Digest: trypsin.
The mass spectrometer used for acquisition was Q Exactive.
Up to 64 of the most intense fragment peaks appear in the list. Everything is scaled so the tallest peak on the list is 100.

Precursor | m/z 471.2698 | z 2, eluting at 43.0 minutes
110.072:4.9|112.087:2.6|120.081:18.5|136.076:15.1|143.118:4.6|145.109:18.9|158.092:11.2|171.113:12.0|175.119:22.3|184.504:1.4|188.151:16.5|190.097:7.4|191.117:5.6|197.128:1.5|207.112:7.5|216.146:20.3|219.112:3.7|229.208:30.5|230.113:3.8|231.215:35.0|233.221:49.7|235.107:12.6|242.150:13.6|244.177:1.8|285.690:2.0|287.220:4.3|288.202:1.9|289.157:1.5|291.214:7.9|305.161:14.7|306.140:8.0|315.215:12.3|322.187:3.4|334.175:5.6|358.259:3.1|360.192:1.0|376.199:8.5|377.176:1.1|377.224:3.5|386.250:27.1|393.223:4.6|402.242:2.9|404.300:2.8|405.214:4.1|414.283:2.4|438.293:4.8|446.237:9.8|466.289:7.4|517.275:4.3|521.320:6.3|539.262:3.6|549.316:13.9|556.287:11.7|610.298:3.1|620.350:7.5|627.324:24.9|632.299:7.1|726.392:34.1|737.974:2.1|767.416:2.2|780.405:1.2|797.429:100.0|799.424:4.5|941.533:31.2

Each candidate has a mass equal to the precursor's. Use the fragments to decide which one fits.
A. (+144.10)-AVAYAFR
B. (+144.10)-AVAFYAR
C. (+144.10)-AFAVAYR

A, peptide (+144.10)-AVAYAFR. Ion types: b and y; matched: 12 for A, 8 for B and 4 for C.

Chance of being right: 99%
Assigned peaks: y1 at 175.119, y2 at 322.187, y3 at 393.223, y4 at 556.287, y5 at 627.324, y6 at 726.392, b1 at 216.146, b2 at 315.215, b3 at 386.250, b4 at 549.316, b5 at 620.350, b6 at 767.416, y1-NH3 at 158.092, y2-NH3 at 305.161, y3-NH3 at 376.199, y4-NH3 at 539.262, y5-NH3 at 610.298, a1 at 188.151, a2 at 287.220, a3 at 358.259, a4 at 521.320, parent at 941.533, int VAY at 334.175, int VAYA at 405.214, immonium R-NH3 at 112.087, immonium F at 120.081, immonium Y at 136.076, whole tag at 145.109